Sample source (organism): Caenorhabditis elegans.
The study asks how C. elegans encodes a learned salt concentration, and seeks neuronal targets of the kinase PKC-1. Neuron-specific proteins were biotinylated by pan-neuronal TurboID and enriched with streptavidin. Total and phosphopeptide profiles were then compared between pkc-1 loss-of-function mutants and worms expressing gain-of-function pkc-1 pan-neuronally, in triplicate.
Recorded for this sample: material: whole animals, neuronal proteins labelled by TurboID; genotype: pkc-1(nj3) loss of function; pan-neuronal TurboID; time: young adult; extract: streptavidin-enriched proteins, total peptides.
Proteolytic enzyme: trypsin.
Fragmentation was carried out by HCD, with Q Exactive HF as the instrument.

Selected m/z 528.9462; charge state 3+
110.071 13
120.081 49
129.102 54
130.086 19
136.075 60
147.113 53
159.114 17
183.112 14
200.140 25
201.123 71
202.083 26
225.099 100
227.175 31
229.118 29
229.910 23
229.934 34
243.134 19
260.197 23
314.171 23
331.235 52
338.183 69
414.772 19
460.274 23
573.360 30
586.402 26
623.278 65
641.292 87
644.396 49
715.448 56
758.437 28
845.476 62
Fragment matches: {"Imm-H": 110.071, "y1-H2O": 129.102, "y1-NH3": 130.086, "y1": 147.113, "internal-LS-H2O": 183.112, "internal-LS": 201.123, "internal-SN": 202.083, "b2": 225.099, "internal-LE": 243.134, "y2": 260.197, "internal-ALE": 314.171, "y3": 331.235, "b3": 338.183, "y4": 460.274, "y5": 573.360, "b6-H2O": 623.278, "b6": 641.292, "y6": 644.396, "y7": 758.437, "y8": 845.476}
Candidate peptides: {"SHLSESVSNALEALK": "99%"}
Mods: none | Elemental formula: C67H113N19O25 | Monoisotopic mass: 1583.8155 Da | Error: +0.8 ppm | Matched intensity: 70% | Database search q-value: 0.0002 | Protein match: 3'(2'),5'-bisphosphate nucleotidase 1 (bpnt-1, Q23493) | Residues: 198-212 | Neutral mass: 1583.817 Da